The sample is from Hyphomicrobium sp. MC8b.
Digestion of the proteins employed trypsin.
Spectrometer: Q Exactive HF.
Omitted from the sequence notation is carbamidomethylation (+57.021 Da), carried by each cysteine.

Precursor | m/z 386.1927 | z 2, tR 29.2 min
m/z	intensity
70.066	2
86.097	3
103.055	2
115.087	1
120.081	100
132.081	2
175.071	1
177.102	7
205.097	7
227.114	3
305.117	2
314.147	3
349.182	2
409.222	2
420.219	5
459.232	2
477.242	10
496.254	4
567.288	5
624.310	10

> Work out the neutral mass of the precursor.
It comes to 770.371 Da, via (m/z − 1.00728) × 2.

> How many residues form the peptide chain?
It has 7 residues.

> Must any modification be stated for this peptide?
None.

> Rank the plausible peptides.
{"FGASSRF": "confident, 99%"}

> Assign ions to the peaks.
F immonium (120.081), internal-SS (175.071), a2 (177.102), b2 (205.097), y3 (409.222), y4 (496.254), y5 (567.288), y6 (624.310)

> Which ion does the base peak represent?
The annotation at m/z 120.081 is F immonium, which stands for the immonium ion of phenylalanine.

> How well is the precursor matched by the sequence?
The error is -0.4 ppm relative to the theoretical m/z of 386.1928.

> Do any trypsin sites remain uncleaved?
Yes: after R6 (1 in all).

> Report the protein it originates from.
Outer membrane protein assembly factor BamA (bamA, N0B5K9, Hyphomicrobium denitrificans), residues 795 to 801.